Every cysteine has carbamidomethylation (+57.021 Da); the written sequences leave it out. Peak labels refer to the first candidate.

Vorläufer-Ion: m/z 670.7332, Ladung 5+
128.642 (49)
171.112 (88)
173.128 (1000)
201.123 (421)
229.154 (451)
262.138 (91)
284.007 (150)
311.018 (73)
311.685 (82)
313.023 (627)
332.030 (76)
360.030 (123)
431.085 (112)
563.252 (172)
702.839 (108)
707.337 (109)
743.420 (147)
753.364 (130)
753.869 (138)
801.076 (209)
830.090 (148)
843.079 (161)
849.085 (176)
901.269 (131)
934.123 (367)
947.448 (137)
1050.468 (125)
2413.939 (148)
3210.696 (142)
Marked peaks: {"173.128": "a2", "201.123": "b2", "801.076": "y22+++", "849.085": "y24+++", "830.090": "y23+++", "753.869": "y13++ isotope", "947.448": "y17++", "753.364": "y13++", "1050.468": "y8", "702.839": "y12++", "262.138": "y2", "171.112": "int GL"}
Sequences that fit:
- SLMSISNAGSGLLSHSSTLTGSPIMEEKRDDK via the M+1 peak (very likely)
Modifications: none; Formula: C138H234N40O52S2; Share of listed intensity explained: 47%; Bond coverage: 9 of 31; Residues the ladder does not order: S1-L2, M3-A8, G11-H15, S16-L19, G21-I24, M25-D30, D31-K32

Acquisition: The biological source of the sample is Homo sapiens. Peptides were generated by digestion with trypsin. Fragmented by HCD.